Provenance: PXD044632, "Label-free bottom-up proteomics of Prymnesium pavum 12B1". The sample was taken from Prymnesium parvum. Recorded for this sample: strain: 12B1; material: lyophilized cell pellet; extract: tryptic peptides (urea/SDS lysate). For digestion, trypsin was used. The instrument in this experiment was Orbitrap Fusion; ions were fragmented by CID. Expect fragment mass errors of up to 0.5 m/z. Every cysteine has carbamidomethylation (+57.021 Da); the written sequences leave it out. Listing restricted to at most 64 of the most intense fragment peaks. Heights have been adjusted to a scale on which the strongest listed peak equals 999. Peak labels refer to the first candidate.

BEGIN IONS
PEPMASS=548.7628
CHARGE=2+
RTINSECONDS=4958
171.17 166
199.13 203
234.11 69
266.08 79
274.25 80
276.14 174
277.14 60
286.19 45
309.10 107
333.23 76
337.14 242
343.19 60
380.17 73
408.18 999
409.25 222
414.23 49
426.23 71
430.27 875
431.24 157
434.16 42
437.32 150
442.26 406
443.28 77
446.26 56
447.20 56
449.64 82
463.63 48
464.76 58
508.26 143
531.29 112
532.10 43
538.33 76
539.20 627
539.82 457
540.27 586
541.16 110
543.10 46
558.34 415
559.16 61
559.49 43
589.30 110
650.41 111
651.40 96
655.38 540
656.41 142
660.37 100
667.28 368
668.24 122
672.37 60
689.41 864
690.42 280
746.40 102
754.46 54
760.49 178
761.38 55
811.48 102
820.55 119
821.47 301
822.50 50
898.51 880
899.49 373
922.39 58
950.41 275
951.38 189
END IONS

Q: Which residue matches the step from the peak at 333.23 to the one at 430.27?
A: Between the peaks lies a gap of 97.04, matching proline (P), for which the residue mass is 97.05.

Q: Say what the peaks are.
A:
408.18	b5
430.27	y3
689.41	y5
539.20	b6
539.82	parent-H2O++
558.34	y4
667.28	b7
690.42	y5 iso1
950.41	b9
337.14	b4
409.25	b5 iso1
951.38	b9 iso1
760.49	y6
431.24	y3 iso1
668.24	b7 iso1
309.10	a4
746.40	b8-H2O
266.08	b3
333.23	y2
380.17	a5
559.16	y4 iso1
672.37	y5-NH3
464.76	y8++
922.39	a9
761.38	y6 iso1

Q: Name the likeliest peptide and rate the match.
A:
1. [Gln->pyro-Glu]-QGPAAMQPWK - 99%

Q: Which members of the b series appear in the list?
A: b3, b4, b5, b6, b7 and b9.

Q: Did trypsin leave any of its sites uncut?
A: No missed cleavages.